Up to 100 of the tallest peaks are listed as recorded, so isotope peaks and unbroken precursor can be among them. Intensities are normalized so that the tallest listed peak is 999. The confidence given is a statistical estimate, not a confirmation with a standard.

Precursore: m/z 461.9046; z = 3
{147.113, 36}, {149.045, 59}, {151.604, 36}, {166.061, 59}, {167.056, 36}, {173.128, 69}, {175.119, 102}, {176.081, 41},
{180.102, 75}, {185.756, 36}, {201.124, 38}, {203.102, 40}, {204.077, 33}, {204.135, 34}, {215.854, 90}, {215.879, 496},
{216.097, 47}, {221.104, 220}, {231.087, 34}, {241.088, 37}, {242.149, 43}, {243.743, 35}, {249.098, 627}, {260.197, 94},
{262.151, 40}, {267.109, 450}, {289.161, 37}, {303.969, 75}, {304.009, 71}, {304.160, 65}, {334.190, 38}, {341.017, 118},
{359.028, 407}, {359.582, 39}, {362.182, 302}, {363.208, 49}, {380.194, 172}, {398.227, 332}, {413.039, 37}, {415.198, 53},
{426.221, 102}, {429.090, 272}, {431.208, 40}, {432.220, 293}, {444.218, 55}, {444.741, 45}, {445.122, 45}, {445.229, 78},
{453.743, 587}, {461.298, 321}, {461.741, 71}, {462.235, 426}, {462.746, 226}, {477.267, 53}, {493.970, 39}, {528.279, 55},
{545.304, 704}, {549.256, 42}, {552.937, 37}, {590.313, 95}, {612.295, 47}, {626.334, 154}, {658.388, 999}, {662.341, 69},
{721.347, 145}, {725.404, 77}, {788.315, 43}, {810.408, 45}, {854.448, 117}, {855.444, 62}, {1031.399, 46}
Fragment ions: 175.12: y1+ +R | 289.16: y2+ +N | 426.22: y3+ +H | 626.33: y5+ +SI | 725.40: y6+ +V | 363.21: y6++ | 854.45: y7+ +E | 477.27: y8++ +V | 216.10: b3+ +AGS | 855.44: y7+ iso1
Peptide call: AGSNTVEVSIHNR
Probability correct: 0.90
PTMs: none
Calculated monoisotopic mass: 1382.6902 Da
Matched intensity: 8%
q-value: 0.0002
From protein: IQ motif and SEC7 domain-containing protein 3 (iqsec3b, A0A8N7UUK6)
Species: Danio rerio

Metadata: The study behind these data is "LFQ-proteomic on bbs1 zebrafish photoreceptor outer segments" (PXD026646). The biological material was derived from Danio rerio. Conditions of this sample: material: photoreceptor outer segments (retina); genotype: bbs1 knockout; time: adult, 5 months; extract: sucrose gradient enriched outer segments. Digestion was done with trypsin. Tandem mass spectra were obtained on Q Exactive HF by means of HCD fragmentation.